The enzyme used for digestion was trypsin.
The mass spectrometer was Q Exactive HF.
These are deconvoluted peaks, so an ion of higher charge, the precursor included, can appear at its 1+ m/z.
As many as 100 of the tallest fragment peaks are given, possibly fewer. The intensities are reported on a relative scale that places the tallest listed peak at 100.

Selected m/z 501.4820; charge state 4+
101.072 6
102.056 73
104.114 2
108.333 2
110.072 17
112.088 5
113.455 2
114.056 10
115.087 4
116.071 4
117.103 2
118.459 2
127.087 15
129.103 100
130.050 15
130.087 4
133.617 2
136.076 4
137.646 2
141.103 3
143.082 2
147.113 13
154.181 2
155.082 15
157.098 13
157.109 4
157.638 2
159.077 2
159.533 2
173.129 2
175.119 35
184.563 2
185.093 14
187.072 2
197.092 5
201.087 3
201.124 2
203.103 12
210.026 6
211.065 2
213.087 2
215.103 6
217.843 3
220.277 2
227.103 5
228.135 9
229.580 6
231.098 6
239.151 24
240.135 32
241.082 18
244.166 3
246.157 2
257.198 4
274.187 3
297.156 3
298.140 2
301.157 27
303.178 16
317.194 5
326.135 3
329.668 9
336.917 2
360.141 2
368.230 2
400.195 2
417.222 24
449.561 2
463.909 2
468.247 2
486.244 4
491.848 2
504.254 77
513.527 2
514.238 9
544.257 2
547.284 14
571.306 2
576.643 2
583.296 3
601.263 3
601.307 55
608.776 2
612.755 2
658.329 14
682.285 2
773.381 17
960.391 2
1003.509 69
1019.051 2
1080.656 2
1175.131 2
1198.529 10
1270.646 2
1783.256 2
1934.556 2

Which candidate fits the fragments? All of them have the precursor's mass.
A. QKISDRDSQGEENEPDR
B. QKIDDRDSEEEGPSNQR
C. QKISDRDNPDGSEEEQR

Answer: B (QKIDDRDSEEEGPSNQR).

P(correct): 0.99
Ions assigned: {"y1 +R": 175.119, "y2 +Q": 303.178, "y3 +N": 417.222, "y4 +S": 504.254, "y5 +P": 601.307, "y5++": 301.157, "y6 +G": 658.329, "y6++": 329.668, "b9++": 544.257, "b10++ +E": 608.776, "y1-H2O": 157.109, "y3-NH3": 400.195, "y4-H2O": 486.244, "y5-H2O": 583.296, "b2-H2O": 239.151, "b2-NH3": 240.135, "b4-NH3": 468.247, "b10-H2O": 1198.529, "a1": 101.072, "Imm-E": 102.056, "Imm-R-NH3": 112.088}